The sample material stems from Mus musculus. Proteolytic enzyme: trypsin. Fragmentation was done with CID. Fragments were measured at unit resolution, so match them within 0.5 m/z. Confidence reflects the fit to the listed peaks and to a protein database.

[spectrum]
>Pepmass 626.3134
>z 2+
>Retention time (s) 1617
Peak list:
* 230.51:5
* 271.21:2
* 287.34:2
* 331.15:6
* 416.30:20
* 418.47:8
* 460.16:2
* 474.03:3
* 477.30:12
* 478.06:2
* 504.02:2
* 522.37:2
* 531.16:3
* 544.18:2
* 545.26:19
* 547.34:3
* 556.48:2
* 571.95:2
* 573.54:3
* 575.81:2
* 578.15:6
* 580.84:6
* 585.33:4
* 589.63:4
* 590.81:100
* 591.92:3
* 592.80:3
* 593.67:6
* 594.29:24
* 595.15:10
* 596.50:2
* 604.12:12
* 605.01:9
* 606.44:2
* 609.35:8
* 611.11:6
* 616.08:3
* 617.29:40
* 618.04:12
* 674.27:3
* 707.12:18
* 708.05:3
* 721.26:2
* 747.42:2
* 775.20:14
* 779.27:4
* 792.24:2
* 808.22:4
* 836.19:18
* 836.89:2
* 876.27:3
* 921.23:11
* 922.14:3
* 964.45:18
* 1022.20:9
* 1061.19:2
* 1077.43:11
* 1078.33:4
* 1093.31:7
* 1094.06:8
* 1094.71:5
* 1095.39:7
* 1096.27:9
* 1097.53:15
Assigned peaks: 416.30 [y3 +QLR]; 545.26 [y4 +E]; 674.27 [y5 +E]; 921.23 [y7 +SC(cam)]; 331.15 [b1 +(tmt)-T]; 578.15 [b3 +SC(cam)]; 707.12 [b4 +E]; 836.19 [b5 +E]; 964.45 [b6 +Q]; 1077.43 [b7 +L]; 271.21 [y2-NH3]; 617.29 [precursor-H2O++]; 708.05 [b4 isotope]; 922.14 [y7 isotope]; 1078.33 [b7 isotope]
Top candidate: (tmt)-TSC(cam)EEQLR
Posterior probability: 99%
Mods: a TMT 6/10/11-plex tag on the N-terminus and carbamidomethylation on C3
Molecular formula: C47[13C]4H87N14[15N]O19S
Calculated monoisotopic mass: 1250.6128 Da
Error: -0.4 ppm
Explained intensity: 33%
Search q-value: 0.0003
Species: Mus musculus
Neutral mass: 1250.612 Da
Order taken from the database: S2-C3